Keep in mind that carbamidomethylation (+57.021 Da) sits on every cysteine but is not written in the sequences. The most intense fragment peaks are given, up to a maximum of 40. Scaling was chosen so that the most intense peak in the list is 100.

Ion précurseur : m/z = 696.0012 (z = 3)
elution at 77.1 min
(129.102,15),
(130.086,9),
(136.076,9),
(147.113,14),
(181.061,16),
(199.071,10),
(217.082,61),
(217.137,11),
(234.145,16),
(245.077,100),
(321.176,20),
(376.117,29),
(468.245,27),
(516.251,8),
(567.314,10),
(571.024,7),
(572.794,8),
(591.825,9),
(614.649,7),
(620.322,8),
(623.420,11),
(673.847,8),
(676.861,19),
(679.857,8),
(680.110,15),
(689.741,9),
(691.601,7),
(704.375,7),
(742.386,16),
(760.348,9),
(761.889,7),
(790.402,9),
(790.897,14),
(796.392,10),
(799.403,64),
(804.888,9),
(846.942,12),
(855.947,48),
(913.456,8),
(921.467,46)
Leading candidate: DEMLNMIRHGANHVFSSK (0.99)
Chemical formula: C88H140N28O27S2
Calculated monoisotopic mass: 2084.9884 Da
Error: -3.2 ppm
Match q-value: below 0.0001
From protein: Chromatin-remodeling complex ATPase chain Iswi isoform X1 (LOC113508326, A0A7E5X3T9)
Residues: 600-617
Species: Trichoplusia ni
Observed mass: 2084.982 Da
Order taken from the database: D1-E2, R8-N12
Ion assignments:
(129.102,15) <y1-H2O>,
(130.086,9) <y1-NH3>,
(136.076,9) <n/a>,
(147.113,14) <y1>,
(181.061,16) <n/a>,
(199.071,10) <n/a>,
(217.082,61) <a2>,
(217.137,11) <n/a>,
(234.145,16) <y2>,
(245.077,100) <b2>,
(321.176,20) <y3>,
(376.117,29) <b3>,
(468.245,27) <y4>,
(516.251,8) <n/a>,
(567.314,10) <y5>,
(571.024,7) <n/a>,
(572.794,8) <n/a>,
(591.825,9) <n/a>,
(614.649,7) <y16+++>,
(620.322,8) <y11++>,
(623.420,11) <n/a>,
(673.847,8) <n/a>,
(676.861,19) <y12++>,
(679.857,8) <n/a>,
(680.110,15) <n/a>,
(689.741,9) <n/a>,
(691.601,7) <n/a>,
(704.375,7) <y6>,
(742.386,16) <y13++>,
(760.348,9) <b13++>,
(761.889,7) <n/a>,
(790.402,9) <y14-H2O++>,
(790.897,14) <y14-NH3++>,
(796.392,10) <n/a>,
(799.403,64) <y14++>,
(804.888,9) <n/a>,
(846.942,12) <y15-H2O++>,
(855.947,48) <y15++>,
(913.456,8) <n/a>,
(921.467,46) <y16++>

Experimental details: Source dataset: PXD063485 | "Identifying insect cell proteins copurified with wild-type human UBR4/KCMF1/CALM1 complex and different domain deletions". This sample is of Trichoplusia ni origin. Recorded for this sample: strain: High Five cells; material: purified recombinant human UBR4/KCMF1/CALM1 complex with copurified insect proteins; extract: HisTrap affinity and size-exclusion purification. Protease used: trypsin. Instrument and fragmentation method: Orbitrap Exploris 480, HCD.